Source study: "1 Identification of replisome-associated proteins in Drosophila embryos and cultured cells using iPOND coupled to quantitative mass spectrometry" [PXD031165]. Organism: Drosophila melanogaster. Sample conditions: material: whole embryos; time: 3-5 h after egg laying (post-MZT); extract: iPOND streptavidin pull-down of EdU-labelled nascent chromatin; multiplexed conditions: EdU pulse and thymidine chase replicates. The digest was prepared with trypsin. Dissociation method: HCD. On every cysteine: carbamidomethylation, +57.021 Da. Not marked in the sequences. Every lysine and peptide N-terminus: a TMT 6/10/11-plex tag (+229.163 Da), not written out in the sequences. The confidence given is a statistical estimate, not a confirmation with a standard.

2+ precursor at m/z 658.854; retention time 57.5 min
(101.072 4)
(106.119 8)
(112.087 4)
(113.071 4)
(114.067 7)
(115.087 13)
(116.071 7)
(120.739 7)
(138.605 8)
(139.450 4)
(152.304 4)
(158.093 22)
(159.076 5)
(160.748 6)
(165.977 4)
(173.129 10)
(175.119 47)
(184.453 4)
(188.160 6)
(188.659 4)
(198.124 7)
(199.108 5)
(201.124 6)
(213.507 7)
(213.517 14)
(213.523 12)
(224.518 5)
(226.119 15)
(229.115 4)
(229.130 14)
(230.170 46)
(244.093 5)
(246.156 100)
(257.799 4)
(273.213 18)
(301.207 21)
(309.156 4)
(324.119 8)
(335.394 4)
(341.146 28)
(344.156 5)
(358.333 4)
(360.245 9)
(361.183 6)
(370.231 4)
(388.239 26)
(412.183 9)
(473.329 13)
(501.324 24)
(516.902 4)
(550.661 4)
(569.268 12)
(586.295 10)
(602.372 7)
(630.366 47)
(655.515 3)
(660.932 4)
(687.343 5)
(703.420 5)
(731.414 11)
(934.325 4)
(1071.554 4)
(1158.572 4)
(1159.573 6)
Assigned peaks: y1+ +R = 175.119; y2+ +A = 246.156; y3+ +D = 361.183; y5+ +PQ = 586.295; y6+ +T = 687.343; b1+ +A = 301.207; b2+ +S = 388.239; b3+ +L = 501.324; b4+ +E = 630.366; b5+ +T = 731.414; b8+ +PQD = 1071.554; y1-NH3+ = 158.093; y2-NH3+ = 229.130; y3-NH3+ = 344.156; y5-NH3+ = 569.268; b2-H2O+ = 370.231; a1+ = 273.213; a2+ = 360.245; a3+ = 473.329; a4+ = 602.372; a5+ = 703.420; internal SL-CO = 173.129; internal PQ-CO = 198.124; internal TP = 199.108; internal SL = 201.124; internal PQ = 226.119; internal QD = 244.093; internal PQD = 341.146; internal PQDA = 412.183; imm(Q) = 101.072; imm(R-NH3) = 112.087; tag ion = 230.170
Peptide candidates:
1. ASLETPQDAR, probability 0.99
Modified residues: only the fixed ones
Molecular formula: C52[13C]4H94N15[15N]O20
Monoisotopic mass: 1315.6935 Da
Bond coverage: 8 of 9
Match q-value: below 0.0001
Organism: Drosophila melanogaster
Precursor neutral mass: 1315.693 Da
Stretches of unproven order: P6-Q7